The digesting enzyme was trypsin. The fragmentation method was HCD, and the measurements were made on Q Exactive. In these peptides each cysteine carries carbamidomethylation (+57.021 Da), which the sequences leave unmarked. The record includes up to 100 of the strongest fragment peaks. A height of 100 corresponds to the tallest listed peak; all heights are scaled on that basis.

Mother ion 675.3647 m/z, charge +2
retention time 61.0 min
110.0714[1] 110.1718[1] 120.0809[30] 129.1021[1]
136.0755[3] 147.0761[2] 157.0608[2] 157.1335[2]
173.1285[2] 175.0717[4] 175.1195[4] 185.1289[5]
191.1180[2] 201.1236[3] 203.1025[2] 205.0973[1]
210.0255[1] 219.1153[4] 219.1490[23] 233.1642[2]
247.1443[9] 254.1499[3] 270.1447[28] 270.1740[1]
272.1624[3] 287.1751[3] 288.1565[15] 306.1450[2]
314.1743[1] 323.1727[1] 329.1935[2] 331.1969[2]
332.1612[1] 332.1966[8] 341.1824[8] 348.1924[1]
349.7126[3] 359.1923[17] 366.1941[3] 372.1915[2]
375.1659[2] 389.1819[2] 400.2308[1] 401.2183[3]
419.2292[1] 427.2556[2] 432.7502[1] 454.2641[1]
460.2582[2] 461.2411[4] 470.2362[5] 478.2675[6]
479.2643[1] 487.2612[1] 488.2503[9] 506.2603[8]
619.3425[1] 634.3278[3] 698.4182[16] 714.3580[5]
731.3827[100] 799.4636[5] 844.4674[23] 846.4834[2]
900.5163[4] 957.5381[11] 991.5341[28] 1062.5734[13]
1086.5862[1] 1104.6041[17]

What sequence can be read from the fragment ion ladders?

The precursor ion at m/z 675.3647 carries charge 2+, so its neutral mass is 1348.715 Da.

y ladder, read from the C-terminal end, beginning with water plus a proton (19.018):
y1 175.1195: +156.1017 = R
y3 329.1935: +154.0740 = possibly G + P
y4 400.2308: +71.0373 = A
y5 487.2612: +87.0304 = S
y6 634.3278: +147.0666 = F
y7 731.3827: +97.0549 = P
y8 844.4674: +113.0847 = L/I
y9 991.5341: +147.0667 = F
y10 1062.5734: +71.0393 = A
Remainder from the last y ion to MH+: 287.15 = possibly M + R

b ladder, starting at 1.007 for a proton, read from the N-terminus:
b2 175.0717: +174.0644 = tentatively S + S
b3 288.1565: +113.0848 = L/I
b4 359.1923: +71.0358 = A
b5 506.2603: +147.0680 = F
b6 619.3425: +113.0822 = L/I

Result: {174.0644}LAFLPFSA{154.0740}R, incomplete where a mass is shown. Mass does not tell L from I, so L stands for either.

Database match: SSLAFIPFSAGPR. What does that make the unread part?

174.0644: SS, 174.064 by calculation
154.0740: GP, 154.074 by calculation
Total: 1348.714 Da calculated, 1348.715 Da from the precursor.

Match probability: 99%
Interpreted peaks:
175.12,y1
329.19,y3
400.23,y4
487.26,y5
634.33,y6
731.38,y7
366.19,y7(2+)
844.47,y8
991.53,y9
1062.57,y10
175.07,b2
288.16,b3
359.19,b4
506.26,b5
619.34,b6
470.24,y5-NH3
714.36,y7-NH3
157.06,b2-H2O
270.14,b3-H2O
341.18,b4-H2O
488.25,b5-H2O
147.08,a2
331.20,a4
478.27,a5
157.13,int LA-CO
173.13,int SL-CO
185.13,int LA
201.12,int SL
254.15,int SLA-H2O
272.16,int SLA
306.15,int FSA
332.16,int PFS
332.20,int LAF
419.23,int SLAF
120.08,immonium F